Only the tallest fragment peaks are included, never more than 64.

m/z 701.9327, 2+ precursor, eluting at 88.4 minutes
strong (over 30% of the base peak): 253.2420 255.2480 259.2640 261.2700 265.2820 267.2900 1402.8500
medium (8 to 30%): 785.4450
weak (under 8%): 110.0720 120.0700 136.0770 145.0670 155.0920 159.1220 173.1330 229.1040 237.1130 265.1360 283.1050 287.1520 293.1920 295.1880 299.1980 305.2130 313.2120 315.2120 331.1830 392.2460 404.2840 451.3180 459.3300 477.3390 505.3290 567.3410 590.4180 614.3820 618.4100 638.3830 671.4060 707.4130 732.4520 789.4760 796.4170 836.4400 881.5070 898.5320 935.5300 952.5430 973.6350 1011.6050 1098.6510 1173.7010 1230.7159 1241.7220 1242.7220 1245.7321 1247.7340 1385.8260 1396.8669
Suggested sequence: (tmtpro)-SIINGYK(tmtpro) 90%
PTMs: a TMTpro tag on the N-terminus and a TMTpro tag on K7
Formula: C52[13C]14H109N11[15N]4O17
Precursor mass error: +2.2 ppm
Bonds covered: 6 of 6
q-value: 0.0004
Peptide ends: one end was not made by the enzyme
Explained peaks: 451.3180 -> y1; 614.3820 -> y2; 671.4060 -> y3; 785.4450 -> y4; 898.5320 -> y5; 1011.6050 -> y6; 392.2460 -> b1; 505.3290 -> b2; 618.4100 -> b3; 732.4520 -> b4; 789.4760 -> b5; 952.5430 -> b6; 881.5070 -> y5-NH3; 477.3390 -> a2; 590.4180 -> a3; 1402.8500 -> precursor; 136.0770 -> immonium Y; 305.2130 -> intact tag

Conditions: Organism of origin: Cricetulus griseus. Conditions of this sample: run type: fraction series; strain: CHO-K1 GS; material: cells; extract: tryptic peptides, high pH reversed-phase fraction; fraction: fraction 4. Proteins were proteolysed with trypsin. Instrument for these spectra: timsTOF Pro.